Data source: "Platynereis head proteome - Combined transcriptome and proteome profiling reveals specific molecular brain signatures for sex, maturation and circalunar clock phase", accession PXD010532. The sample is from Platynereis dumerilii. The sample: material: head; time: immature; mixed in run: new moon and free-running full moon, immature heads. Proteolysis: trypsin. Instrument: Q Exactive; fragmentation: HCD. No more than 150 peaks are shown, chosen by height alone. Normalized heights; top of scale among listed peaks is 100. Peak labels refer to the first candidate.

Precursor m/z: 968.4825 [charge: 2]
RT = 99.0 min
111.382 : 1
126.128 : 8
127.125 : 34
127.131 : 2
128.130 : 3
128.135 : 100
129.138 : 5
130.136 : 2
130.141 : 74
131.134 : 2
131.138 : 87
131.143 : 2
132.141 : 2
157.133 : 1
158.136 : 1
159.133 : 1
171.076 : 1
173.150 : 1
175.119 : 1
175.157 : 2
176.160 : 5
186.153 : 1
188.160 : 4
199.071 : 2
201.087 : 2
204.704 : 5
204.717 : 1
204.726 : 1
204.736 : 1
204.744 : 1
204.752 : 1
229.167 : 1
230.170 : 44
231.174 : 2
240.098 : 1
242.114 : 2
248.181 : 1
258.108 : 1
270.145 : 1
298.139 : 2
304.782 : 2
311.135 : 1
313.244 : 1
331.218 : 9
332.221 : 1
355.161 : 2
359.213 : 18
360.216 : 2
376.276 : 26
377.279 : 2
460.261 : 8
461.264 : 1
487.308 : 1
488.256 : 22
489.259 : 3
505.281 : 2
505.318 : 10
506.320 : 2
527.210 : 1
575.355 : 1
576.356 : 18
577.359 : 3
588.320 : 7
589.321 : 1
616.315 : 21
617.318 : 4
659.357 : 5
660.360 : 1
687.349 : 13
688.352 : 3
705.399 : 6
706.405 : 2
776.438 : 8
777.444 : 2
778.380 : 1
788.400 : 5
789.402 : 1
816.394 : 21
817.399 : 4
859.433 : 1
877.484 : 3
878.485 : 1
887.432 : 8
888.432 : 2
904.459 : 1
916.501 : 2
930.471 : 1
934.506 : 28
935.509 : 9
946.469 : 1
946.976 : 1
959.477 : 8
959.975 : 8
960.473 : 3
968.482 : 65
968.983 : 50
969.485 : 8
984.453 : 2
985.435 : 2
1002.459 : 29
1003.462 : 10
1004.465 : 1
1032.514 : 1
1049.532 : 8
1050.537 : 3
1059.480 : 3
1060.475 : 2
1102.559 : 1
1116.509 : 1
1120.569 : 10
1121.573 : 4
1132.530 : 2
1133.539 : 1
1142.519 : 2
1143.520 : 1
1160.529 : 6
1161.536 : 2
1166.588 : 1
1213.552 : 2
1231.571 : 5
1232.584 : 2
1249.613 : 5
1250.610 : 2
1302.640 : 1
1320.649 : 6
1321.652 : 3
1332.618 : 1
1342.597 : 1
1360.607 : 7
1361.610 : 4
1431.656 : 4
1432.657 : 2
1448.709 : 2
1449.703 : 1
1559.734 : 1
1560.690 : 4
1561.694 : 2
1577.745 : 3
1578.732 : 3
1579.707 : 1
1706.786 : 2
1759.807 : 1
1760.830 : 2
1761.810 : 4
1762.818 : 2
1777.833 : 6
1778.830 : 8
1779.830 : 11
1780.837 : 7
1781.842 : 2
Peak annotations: 128.14 reporter ion; 131.14 reporter ion; 130.14 reporter ion; 968.48 prec++; 968.98 prec++ isotope; 230.17 whole tag; 127.13 reporter ion; 1002.46 b7; 934.51 y7; 376.28 y1; 488.26 b2; 616.32 b3; 816.39 b5; 576.36 y3; 359.21 b1; 687.35 b4; 1120.57 y9; 505.32 y2; 1003.46 b7 isotope; 331.22 a1; 935.51 y7 isotope; 969.49 prec++ 2nd isotope; 126.13 reporter ion; 959.98 prec-H2O++ isotope; 887.43 b6; 959.48 prec-H2O++; 776.44 y5; 460.26 a2; 1049.53 y8; 588.32 a3; 1360.61 b11; 705.40 y4; 1320.65 y11; 1160.53 b9; 788.40 a5; 1231.57 b10; 129.14 reporter ion; 1249.61 y10; 659.36 a4; 817.40 b5 isotope; 1121.57 y9 isotope; 1431.66 b12; 617.32 b3 isotope; 1361.61 b11 isotope; 1560.69 b13; 1059.48 b8; 577.36 y3 isotope; 960.47 prec-H2O++ 2nd isotope; 1321.65 y11 isotope; 489.26 b2 isotope; 1577.75 y13; 877.48 y6; 1050.54 y8 isotope; 688.35 b4 isotope; 128.13 reporter ion; 1561.69 b13 isotope; 888.43 b6 isotope; 1432.66 b12 isotope; 231.17 whole tag isotope; 131.14 reporter ion; 1250.61 y10 isotope; 1448.71 y12; 377.28 y1 isotope; 130.14 reporter ion; 132.14 reporter ion isotope; 1142.52 b9-H2O; 984.45 b7-H2O; 1232.58 b10 isotope; 1213.55 b10-H2O; 201.09 internal-AE; 706.41 y4 isotope; 777.44 y5 isotope; 1161.54 b9 isotope; 131.13 reporter ion; 1060.48 b8 isotope; 1132.53 a9; 506.32 y2 isotope; 127.13 reporter ion; 360.22 b1 isotope; 985.44 b7-NH3; 916.50 y7-H2O; 789.40 a5 isotope; 859.43 a6; 1332.62 a11; 1449.70 y12 isotope; 461.26 a2 isotope; 1143.52 b9-H2O isotope; 660.36 a4 isotope; 1559.73 y13-H2O; 240.10 internal-EQ-H2O; 589.32 a3 isotope; 1302.64 y11-H2O; 1342.60 b11-H2O; 878.49 y6 isotope; 258.11 internal-EQ; 1032.51 y8-NH3; 332.22 a1 isotope; 1102.56 y9-H2O; 1133.54 a9 isotope; 487.31 y2-H2O; 1004.47 b7 2nd isotope
Potential peptides:
- (tmt)-EEQAEADGTAEAEK(tmt)	very strong
Mods: a TMT 6/10/11-plex tag on the N-terminus and a TMT 6/10/11-plex tag on K14
Elemental formula: C74[13C]8H132N18[15N]2O33
Calculated monoisotopic mass: 1934.9475 Da
Error: +1.5 ppm
Matched intensity: 90%
Residues whose order the peaks leave open: none